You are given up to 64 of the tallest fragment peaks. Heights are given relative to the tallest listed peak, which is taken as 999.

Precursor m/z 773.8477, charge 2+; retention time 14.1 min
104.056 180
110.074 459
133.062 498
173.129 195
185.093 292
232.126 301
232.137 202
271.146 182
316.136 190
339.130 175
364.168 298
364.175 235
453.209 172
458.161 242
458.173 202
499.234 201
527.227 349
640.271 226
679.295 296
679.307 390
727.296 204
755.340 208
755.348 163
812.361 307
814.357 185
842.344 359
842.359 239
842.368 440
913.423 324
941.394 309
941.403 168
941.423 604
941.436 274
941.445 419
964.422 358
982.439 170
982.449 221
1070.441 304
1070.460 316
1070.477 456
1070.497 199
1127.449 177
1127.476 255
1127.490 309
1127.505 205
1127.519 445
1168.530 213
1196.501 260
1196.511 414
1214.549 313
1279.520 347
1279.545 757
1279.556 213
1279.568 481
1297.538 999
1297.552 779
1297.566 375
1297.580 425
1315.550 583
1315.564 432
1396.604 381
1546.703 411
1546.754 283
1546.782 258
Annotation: 133.06 y_1 | 232.13 y_2 | 185.09 b_2 | 316.14 b_3 | 679.30 b_6 | 842.34 b_7 | 941.42 b_8 | 1070.46 b_9 | 1127.48 b_10 | 1315.56 b_12 | 1214.55 y_11-NH3 | 1196.50 b_11-H2O | 1297.55 b_12-H2O | 1396.60 b_13-H2O | 814.36 a_7 | 913.42 a_8 | 527.23 internal PEHY | 755.34 internal PEHYVE | 110.07 imm(H)
Potential peptides:
  SPMPEHYVEGSTVN (very strong, 99%)
Elemental formula: C66H99N17O24S; Calculated mass: 1545.6770 Da; Source protein: Tax1-binding protein 1 (TAX1BP1, Q86VP1); Species: Homo sapiens; Residues the ladder does not order: S1-P2, P4-H6, S11-T12

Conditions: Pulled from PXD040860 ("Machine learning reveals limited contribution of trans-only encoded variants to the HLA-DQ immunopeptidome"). Sample species: Homo sapiens. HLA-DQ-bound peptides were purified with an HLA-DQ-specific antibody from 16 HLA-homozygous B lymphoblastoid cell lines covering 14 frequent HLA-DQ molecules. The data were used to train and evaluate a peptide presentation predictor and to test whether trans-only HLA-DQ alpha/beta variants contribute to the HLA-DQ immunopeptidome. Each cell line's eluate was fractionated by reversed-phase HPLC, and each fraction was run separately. Sample conditions: run type: fraction series; strain: IHW09100; material: HLA-homozygous B lymphoblastoid cells; medium: RPMI with 15% fetal bovine serum and sodium pyruvate; extract: HLA-DQ-bound peptides (SPVL3 antibody affinity eluate); fraction: RP-HPLC fraction 18. The peptides under study were measured in the absence of a protease digestion step. MS used: TripleTOF 5600.